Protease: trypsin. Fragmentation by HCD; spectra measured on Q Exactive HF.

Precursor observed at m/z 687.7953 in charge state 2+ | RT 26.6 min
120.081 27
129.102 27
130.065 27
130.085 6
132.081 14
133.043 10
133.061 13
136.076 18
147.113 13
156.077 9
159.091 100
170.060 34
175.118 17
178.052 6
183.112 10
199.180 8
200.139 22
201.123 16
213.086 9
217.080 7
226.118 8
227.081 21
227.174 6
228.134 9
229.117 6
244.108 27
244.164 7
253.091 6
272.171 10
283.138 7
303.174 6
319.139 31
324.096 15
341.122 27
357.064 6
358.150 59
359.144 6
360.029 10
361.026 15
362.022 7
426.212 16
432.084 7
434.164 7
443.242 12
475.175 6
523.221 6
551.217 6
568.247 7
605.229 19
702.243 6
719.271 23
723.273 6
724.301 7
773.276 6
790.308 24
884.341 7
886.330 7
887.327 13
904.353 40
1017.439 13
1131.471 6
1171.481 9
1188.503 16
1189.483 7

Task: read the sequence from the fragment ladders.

Precursor record: m/z 687.7953 | charge 2+ | neutral mass 1373.576 Da.

y series, C-terminal residue first, counted from water plus a proton (19.018):
y2 319.139: +300.121 = perhaps H + Y, or N + W (order unknown)
y3 434.164: +115.025 = D
y5 605.229: +171.065 = perhaps G + N (order unknown)
y6 719.271: +114.042 = N
y7 790.308: +71.037 = A
y8 904.353: +114.045 = N
y9 1017.439: +113.086 = L/I
y10 1131.471: +114.032 = N
y11 1188.503: +57.032 = G
Delta mass, final y ion to intact peptide (MH+): 186.08 = W

b ions in order from the N-terminus, measured from a proton (1.007):
b2 244.108: +243.101 = perhaps D + Q, or E + N, or G + W (order unknown)
b3 358.150: +114.042 = N

Reading, N- to C-terminus: WGNLNAN<gap 171.065>D<gap 300.121> (unresolved stretches are given as masses). L = Leu or Ile.

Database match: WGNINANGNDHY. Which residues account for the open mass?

171.065 Da is GN, whose residues add up to 171.064.
300.121 Da is HY, whose residues add up to 300.122.
Whole peptide: calculated 1373.575 Da, measured 1373.576.

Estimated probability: 99%
Marked peaks:
136.076	Imm-Y
159.091	Imm-W
200.139	internal NI-CO
228.134	internal NI
244.108	b2
253.091	internal DH
319.139	y2
341.122	b3-NH3
358.150	b3
434.164	y3
568.247	b5-NH3
605.229	y5
702.243	y6-NH3
719.271	y6
773.276	y7-NH3
790.308	y7
887.327	y8-NH3
904.353	y8
1017.439	y9
1131.471	y10
1171.481	y11-NH3
1188.503	y11